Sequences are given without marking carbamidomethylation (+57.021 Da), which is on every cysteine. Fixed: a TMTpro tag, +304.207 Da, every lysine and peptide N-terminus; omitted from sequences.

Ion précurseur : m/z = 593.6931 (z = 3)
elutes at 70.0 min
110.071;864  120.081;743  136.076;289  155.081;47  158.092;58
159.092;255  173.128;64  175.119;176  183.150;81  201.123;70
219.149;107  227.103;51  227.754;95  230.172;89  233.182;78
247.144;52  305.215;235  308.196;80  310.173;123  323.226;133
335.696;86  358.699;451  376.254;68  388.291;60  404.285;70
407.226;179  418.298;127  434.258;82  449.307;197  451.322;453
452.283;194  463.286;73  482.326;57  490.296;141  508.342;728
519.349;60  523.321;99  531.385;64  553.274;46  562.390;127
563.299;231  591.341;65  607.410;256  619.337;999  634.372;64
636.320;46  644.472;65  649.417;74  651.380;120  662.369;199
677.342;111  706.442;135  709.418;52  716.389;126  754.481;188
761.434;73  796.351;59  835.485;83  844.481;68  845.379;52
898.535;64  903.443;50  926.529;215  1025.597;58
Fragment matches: y1+ +K at 451.322, y2+ +G at 508.342, y3+ +V at 607.410, y4+ +F at 754.481, b1+ +A at 376.254, b2+ +N at 490.296, b3+ +E at 619.337, b4+ +P at 716.389, b6+ +PL at 926.529, b7+ +V at 1025.597, a3+ at 591.341, a6+ at 898.535, int(PPL) at 308.196, Imm-F at 120.081, whole tag at 305.215
Candidate peptides:
1. ANEPPLVFVGK: near certain, 99%
Modified residues: only the fixed ones
Chemical formula: C71[13C]14H137N15[15N]4O21
Monoisotopic mass: 1778.0588 Da
Mass error: -0.7 ppm
Intensity explained: 42%
Cleavages seen: 9 of 10
Protein: Cytosol aminopeptidase (LAP3, P28838)
Residues: 272-282
Taxon: Homo sapiens
Precursor neutral mass: 1778.057 Da
Peptide ends: one end was not made by the enzyme
Order not shown by the fragments: P5-L6

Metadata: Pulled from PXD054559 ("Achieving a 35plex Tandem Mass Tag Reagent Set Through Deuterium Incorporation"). The sample was sourced from Homo sapiens. Conditions of this sample: material: cells. Proteins were digested with trypsin. The fragmentation method was HCD.